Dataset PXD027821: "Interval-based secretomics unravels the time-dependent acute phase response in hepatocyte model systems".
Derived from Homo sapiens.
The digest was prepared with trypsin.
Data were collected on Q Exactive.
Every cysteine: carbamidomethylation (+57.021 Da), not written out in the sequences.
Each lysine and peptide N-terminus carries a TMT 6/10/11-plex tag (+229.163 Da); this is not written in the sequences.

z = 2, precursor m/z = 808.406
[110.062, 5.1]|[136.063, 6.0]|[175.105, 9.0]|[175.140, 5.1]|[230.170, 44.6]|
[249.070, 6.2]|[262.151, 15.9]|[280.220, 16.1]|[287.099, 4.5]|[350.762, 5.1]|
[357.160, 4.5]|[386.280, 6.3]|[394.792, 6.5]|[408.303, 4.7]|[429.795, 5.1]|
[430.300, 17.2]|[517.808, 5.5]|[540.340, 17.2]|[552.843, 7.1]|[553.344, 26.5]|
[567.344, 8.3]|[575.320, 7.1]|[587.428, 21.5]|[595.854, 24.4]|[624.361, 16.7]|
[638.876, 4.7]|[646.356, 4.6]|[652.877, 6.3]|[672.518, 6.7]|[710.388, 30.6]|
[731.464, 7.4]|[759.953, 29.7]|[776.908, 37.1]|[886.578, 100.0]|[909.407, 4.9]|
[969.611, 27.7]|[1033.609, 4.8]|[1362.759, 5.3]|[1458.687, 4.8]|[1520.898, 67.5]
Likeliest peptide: KLADM(+15.99)YGGGDD - fairly confident, 90%
Mods: oxidation on M5; Elemental formula: C63[13C]8H112N14[15N]2O24S; Matched intensity: 34%; Backbone bonds with an ion: 4 of 10; Precursor neutral mass: 1614.797 Da; Stretches of unproven order: L2-D4, Y6-G9
Annotation: 230.170 is tag ion; 249.070 is y2; 287.099 is internal GGGD; 587.428 is b1; 672.518 is a2; 886.578 is b4; 969.611 is b5-CH4SO; 1033.609 is b5